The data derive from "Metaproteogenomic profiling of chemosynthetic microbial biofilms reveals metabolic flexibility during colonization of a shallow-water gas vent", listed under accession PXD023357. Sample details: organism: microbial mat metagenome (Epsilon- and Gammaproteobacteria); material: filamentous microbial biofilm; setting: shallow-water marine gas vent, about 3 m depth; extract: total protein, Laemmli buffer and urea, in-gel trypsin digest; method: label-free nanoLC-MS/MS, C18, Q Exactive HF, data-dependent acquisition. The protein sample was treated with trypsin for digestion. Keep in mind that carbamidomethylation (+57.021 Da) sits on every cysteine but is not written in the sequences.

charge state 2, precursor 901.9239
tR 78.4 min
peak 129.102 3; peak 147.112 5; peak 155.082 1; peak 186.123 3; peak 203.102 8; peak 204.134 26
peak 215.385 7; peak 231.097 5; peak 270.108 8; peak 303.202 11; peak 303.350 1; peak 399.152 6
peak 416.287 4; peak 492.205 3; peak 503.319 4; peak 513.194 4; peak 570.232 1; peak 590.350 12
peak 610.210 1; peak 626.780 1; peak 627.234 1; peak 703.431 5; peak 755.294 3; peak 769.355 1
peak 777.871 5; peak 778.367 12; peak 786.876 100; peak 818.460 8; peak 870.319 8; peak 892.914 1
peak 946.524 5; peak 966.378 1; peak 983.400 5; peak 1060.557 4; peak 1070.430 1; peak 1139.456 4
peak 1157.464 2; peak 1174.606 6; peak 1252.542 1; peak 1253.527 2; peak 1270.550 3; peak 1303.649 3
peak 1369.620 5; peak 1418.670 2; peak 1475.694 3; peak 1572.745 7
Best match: TEPGDENNQDISSLVGK (almost certain)
Mods: none
Formula: C73H119N21O32
Calculated monoisotopic mass: 1801.8330 Da
Error: +0.1 ppm
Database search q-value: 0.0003
Precursor neutral mass: 1801.833 Da
Peak labels: 129.102 = y1-18, 147.112 = y1, 155.082 = internal PG, 186.123 = y2-18, 203.102 = a2, 204.134 = y2, 231.097 = b2, 270.108 = internal PGD, 303.202 = y3, 399.152 = internal EPGD, 416.287 = y4, 503.319 = y5, 513.194 = internal PGDEN, 590.350 = y6, 627.234 = internal PGDENN, 703.431 = y7, 777.871 = y15-18^2+, 778.367 = y15-17^2+, 786.876 = y15^2+, 818.460 = y8, 892.914 = parent-18^2+, 946.524 = y9, 1060.557 = y10, 1174.606 = y11, 1303.649 = y12, 1418.670 = y13, 1475.694 = y14, 1572.745 = y15